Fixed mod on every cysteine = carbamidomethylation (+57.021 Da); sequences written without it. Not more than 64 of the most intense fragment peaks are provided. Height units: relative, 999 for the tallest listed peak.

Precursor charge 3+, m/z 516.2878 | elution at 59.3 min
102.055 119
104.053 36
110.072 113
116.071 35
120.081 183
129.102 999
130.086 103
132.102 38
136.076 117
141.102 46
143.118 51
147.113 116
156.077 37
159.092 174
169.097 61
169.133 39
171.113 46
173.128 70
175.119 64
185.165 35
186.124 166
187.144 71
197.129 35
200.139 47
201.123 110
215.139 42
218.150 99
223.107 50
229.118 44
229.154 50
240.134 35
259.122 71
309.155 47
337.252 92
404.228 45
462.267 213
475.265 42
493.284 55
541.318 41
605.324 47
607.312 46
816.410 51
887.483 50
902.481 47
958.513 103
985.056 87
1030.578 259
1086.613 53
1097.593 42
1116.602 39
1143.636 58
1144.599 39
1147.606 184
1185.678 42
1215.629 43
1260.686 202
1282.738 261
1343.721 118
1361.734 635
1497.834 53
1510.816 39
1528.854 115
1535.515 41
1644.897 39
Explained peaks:
| m/z | ion |
|---|---|
| 129.102 | y1-H2O |
| 130.086 | y1-NH3 |
| 147.113 | y1 |
| 159.092 | Imm-W |
| 169.097 | b2-NH3 |
| 186.124 | b2 |
| 200.139 | y2-H2O |
| 201.123 | y2-NH3 |
| 218.150 | y2 |
| 404.228 | y3 |
| 475.265 | y4 |
| 1143.636 | b11 |
| 1147.606 | y10 |
| 1260.686 | y11 |
| 1343.721 | y12-H2O |
| 1361.734 | y12 |
Ranking:
- GKTITCRAAIAWAK [very high]
Modifications: only the fixed ones
Calculated mass: 1545.8450 Da
Error: -2.2 ppm
Intensity explained: 48%
Bond coverage: 7 of 13
Source protein: Alcohol dehydrogenase 6A (class V) (Adh6a, E9Q5Z6)
Residues: 5-18
Species: Mus musculus
Measured neutral mass: 1545.842 Da

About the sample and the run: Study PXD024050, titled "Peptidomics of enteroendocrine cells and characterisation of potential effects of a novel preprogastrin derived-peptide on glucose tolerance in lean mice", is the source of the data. Sample organism: Mus musculus. The peptides under study were measured in the absence of a protease digestion step. Instrument = Q Exactive.